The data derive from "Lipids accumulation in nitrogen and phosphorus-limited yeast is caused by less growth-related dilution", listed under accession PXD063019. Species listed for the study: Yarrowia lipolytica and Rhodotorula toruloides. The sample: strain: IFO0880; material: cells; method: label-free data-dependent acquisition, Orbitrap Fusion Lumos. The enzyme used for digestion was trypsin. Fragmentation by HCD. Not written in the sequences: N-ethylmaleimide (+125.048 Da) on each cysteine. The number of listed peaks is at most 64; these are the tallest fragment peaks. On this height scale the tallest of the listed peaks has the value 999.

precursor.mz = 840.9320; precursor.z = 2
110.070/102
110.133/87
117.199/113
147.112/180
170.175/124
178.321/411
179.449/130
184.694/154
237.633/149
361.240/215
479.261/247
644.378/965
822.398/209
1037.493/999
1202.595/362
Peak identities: b(11) = 1037.493 | y(5) = 644.378 | y(11) = 1202.595 | b(5) = 479.261 | y(3) = 361.240 | y(1) = 147.112
Sequence: PPVANPSSATDPWTIK
Probability: 85%
Modified residues: none
Molecular formula: C76H117N19O24
Theoretical neutral mass: 1679.8519 Da
Measured neutral mass: 1679.849 Da
Peptide ends: one end was not made by the enzyme
Residues the ladder does not order: P1-N5, P6-D11, P12-W13, T14-I15